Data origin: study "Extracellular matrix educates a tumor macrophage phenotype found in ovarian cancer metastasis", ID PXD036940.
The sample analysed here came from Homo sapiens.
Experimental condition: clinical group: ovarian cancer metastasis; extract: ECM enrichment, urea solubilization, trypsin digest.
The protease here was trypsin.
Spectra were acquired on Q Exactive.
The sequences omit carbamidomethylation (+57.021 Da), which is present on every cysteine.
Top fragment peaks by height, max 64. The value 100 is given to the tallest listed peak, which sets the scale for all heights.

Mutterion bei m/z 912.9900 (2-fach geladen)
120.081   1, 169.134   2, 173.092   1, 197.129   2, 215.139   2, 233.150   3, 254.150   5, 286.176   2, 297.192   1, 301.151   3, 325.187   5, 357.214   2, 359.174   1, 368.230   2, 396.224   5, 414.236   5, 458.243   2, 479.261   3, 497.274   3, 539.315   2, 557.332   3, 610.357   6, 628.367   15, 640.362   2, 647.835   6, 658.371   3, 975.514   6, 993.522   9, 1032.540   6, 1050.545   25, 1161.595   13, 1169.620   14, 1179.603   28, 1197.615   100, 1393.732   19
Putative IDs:
#1 KLDSLTTSFGFPVGAATL: 0.99
Elemental formula: C84H133N19O26; Theoretical neutral mass: 1823.9669 Da; Mass error: -0.8 ppm; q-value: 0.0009; Taxon: Homo sapiens; Neutral mass: 1823.965 Da; Stretches of unproven order: K1-D3, S4-L5, T7-F9, G14-A16, T17-L18
Peak labels:
  120.081 Imm-F
  169.134 int. PV-CO
  173.092 int. AT
  197.129 int. PV
  215.139 y2-H2O
  233.150 y2
  254.150 int. PVG
  286.176 y3-H2O
  301.151 int. GAAT
  325.187 int. PVGA
  357.214 b3
  396.224 int. PVGAA
  414.236 y5-H2O
  497.274 b9 2+
  539.315 b5-H2O
  557.332 b5
  610.357 y7-H2O
  628.367 y7
  640.362 b6-H2O
  647.835 b12 2+
  658.371 b6
  975.514 b9-H2O
  993.522 b9
  1032.540 b10-H2O
  1050.545 b10
  1169.620 a11
  1179.603 b11-H2O
  1197.615 b11
  1393.732 b13